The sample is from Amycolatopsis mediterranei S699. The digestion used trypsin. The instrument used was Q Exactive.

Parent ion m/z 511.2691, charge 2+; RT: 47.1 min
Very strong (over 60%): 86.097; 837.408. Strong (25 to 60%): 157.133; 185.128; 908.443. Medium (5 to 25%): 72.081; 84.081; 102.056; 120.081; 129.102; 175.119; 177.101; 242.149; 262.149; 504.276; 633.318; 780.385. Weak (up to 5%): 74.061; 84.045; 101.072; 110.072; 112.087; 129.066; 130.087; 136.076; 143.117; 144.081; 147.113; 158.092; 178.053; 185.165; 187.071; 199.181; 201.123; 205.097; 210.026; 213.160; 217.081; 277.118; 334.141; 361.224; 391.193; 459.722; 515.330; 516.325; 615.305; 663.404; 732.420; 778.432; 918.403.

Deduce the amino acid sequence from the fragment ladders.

Since the precursor at m/z 511.2691 has charge 2+, its neutral mass is 1020.524 Da.

y ladder (C-terminus first), start = water + proton (19.018):
y1 175.119: +156.101 = R
y2 262.149: +87.030 = S
y3 391.193: +129.044 = E
y4 504.276: +113.083 = L/I
y5 633.318: +129.042 = E
y6 780.385: +147.067 = F
y7 837.408: +57.023 = G
y8 908.443: +71.035 = A
Last y ion to whole peptide (MH+): 113.09 = L/I

b series from the N-terminal end, starting value H+ (1.007):
b2 185.128: +184.121 = possibly A + L/I
b3 242.149: +57.021 = G

The matched sequence, LAGFELESR, has a theoretical mass of 1020.524 Da. The masses do not tell L from I, so that choice is not read from the ladders.

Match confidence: 0.99
What each peak is:
E-H2O immonium	84.05
L/I immonium	86.10
int. AG-CO	101.07
E immonium	102.06
R-NH3 immonium	112.09
F immonium	120.08
int. AG	129.07
a2+	157.13
y1-NH3+	158.09
y1+	175.12
int. GF-CO	177.10
b2+	185.13
int. GF	205.10
int. ES	217.08
b3+	242.15
y2+	262.15
int. FE	277.12
int. GFE	334.14
y3+	391.19
y4+	504.28
y5-H2O+	615.31
y5+	633.32
y6+	780.39
y7+	837.41
y8+	908.44